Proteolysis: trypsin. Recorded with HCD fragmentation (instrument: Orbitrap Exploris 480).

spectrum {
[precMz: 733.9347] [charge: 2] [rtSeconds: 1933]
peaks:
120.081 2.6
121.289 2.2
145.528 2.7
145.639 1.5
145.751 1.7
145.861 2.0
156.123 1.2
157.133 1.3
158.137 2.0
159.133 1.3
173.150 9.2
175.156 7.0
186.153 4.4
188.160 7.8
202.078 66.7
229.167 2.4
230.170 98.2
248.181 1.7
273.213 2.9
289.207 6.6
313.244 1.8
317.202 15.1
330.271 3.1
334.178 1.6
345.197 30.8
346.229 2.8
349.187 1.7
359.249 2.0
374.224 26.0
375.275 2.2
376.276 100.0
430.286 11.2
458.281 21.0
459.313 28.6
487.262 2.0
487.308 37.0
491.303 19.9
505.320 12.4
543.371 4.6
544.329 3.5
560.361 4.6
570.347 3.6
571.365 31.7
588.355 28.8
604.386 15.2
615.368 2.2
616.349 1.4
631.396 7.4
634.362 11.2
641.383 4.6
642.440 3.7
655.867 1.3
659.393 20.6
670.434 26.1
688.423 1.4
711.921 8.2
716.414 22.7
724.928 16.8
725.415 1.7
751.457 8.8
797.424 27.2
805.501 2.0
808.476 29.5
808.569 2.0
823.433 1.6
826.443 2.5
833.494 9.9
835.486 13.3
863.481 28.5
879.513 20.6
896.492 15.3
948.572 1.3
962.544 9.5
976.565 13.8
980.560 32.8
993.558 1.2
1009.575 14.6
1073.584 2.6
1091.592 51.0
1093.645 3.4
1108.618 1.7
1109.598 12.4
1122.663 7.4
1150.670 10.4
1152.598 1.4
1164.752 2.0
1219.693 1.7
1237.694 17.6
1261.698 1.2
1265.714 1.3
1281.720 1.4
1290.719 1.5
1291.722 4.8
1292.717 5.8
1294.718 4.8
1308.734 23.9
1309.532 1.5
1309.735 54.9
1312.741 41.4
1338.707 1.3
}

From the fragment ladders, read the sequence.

Precursor m/z = 733.9347, charge = 2+, neutral mass = 1465.855 Da.

y ladder, starting at 19.018 for water plus a proton, read from the C-terminus:
y1 376.276: +357.258 = K(+229.16)
y2 491.303: +115.027 = D
y3 604.386: +113.083 = L/I
y4 751.457: +147.071 = F
y5 808.476: +57.019 = G
y6 879.513: +71.037 = A
y7 980.560: +101.047 = T
y8 1093.645: +113.085 = L/I
y9 1150.670: +57.025 = G
Taking the last y ion from MH+ leaves 316.19 = S with the terminal +229.16

b series read N-terminus first; origin at a proton (1.007):
b1 317.202: +316.195 = S with the terminal +229.16
b2 374.224: +57.022 = G
b3 487.308: +113.084 = L/I
b4 588.355: +101.047 = T
b5 659.393: +71.038 = A
b6 716.414: +57.021 = G
b7 863.481: +147.067 = F
b8 976.565: +113.084 = L/I
b9 1091.592: +115.027 = D
The whole peptide (MH+ - H2O) lies 357.26 above the last b ion, matching K(+229.16)

The matching sequence is (+229.16)-SGITAGFIDK(+229.16), which has a calculated mass of 1465.855 Da. The mass differences alone cannot distinguish L from I.

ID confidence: confident, 99%
Fragment annotation:
- 120.08: F immonium
- 230.17: cleaved tag
- 289.21: a1
- 317.20: b1
- 346.23: a2
- 359.25: y1-NH3
- 374.22: b2
- 376.28: y1
- 459.31: a3
- 487.31: b3
- 491.30: y2
- 560.36: a4
- 570.35: b4-H2O
- 588.36: b4
- 604.39: y3
- 631.40: a5
- 641.38: b5-H2O
- 659.39: b5
- 688.42: a6
- 716.41: b6
- 724.93: p-H2O^2
- 725.42: p-NH3^2
- 751.46: y4
- 808.48: y5
- 835.49: a7
- 863.48: b7
- 879.51: y6
- 948.57: a8
- 962.54: y7-H2O
- 976.57: b8
- 980.56: y7
- 1073.58: b9-H2O
- 1091.59: b9
- 1093.65: y8
- 1150.67: y9